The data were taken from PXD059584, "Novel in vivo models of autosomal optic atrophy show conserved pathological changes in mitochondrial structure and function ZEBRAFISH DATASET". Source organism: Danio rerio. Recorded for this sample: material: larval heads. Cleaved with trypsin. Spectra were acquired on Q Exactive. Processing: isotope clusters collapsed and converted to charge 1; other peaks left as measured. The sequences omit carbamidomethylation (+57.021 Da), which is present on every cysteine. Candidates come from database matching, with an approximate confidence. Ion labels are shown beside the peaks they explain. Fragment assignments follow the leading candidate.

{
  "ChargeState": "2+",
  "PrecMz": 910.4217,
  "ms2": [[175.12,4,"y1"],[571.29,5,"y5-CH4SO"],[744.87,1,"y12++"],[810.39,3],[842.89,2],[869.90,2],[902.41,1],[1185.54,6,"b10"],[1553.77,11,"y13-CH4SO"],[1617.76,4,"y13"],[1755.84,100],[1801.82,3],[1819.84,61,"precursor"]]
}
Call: SDENIRQLNDM[Oxidation]NAQR
Chance of being right: 90%
Chemical formula: C70H118N26O29S
Theoretical neutral mass: 1818.8279 Da
Error: +0.5 ppm
Intensity explained: 46%
Backbone bonds with an ion: 4 of 14
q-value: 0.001
Neutral mass: 1818.829 Da
Order taken from the database: S1-D2, N4-D10, M11-Q14